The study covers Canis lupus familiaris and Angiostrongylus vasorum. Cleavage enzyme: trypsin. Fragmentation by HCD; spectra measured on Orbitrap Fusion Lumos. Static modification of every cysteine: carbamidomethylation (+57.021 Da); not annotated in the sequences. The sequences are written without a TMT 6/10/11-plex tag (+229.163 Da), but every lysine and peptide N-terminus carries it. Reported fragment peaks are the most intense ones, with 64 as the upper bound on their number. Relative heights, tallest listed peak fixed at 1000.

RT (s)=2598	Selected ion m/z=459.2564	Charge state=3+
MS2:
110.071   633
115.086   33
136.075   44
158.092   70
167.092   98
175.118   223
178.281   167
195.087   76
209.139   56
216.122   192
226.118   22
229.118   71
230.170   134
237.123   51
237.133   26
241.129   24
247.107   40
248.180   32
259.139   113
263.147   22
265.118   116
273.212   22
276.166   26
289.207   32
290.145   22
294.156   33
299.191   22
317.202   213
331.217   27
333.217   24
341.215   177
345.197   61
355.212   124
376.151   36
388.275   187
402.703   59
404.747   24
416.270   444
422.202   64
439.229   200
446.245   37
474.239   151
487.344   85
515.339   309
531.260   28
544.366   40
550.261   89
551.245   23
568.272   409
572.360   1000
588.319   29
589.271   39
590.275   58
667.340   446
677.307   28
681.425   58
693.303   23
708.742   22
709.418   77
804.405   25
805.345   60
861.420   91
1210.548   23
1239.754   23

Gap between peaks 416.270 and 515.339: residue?
Measured gap 99.069 versus residue mass 99.068: a match to valine (V).

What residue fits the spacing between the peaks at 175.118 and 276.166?
Between the peaks lies a gap of 101.048, matching threonine (T), for which the residue mass is 101.048.

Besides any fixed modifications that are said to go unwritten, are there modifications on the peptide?
No, none to report.

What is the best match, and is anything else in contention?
{"SVVGHVEYTR": "99%"}

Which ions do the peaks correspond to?
175.118 = y1; 276.166 = y2; 439.229 = y3; 568.272 = y4; 667.340 = y5; 804.405 = y6; 402.703 = y6 2+; 861.420 = y7; 317.202 = b1; 416.270 = b2; 515.339 = b3; 572.360 = b4; 709.418 = b5; 355.212 = b5 2+; 404.747 = b6 2+; 158.092 = y1-NH3; 259.139 = y2-NH3; 422.202 = y3-NH3; 550.261 = y4-H2O; 551.245 = y4-NH3; 289.207 = a1; 388.275 = a2; 487.344 = a3; 544.366 = a4; 681.425 = a5; 167.092 = int(GH-CO); 195.087 = int(GH); 209.139 = int(HV-CO); 229.118 = int(VE); 237.123 = int(YT-CO); 237.133 = int(HV); 247.107 = int(YT-H2O); 265.118 = int(YT); 294.156 = int(VGH); 110.071 = H immonium; 136.075 = Y immonium; 230.170 = intact tag

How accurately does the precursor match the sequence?
m/z calculated: 459.2559. Resulting error: +1.1 ppm.

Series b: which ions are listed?
b1, b2, b3, b4, b5 and b6.

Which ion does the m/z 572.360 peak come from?
The peak at m/z 572.360 comes from b4, that is, the first 4 residues (SVVG), charge 1+.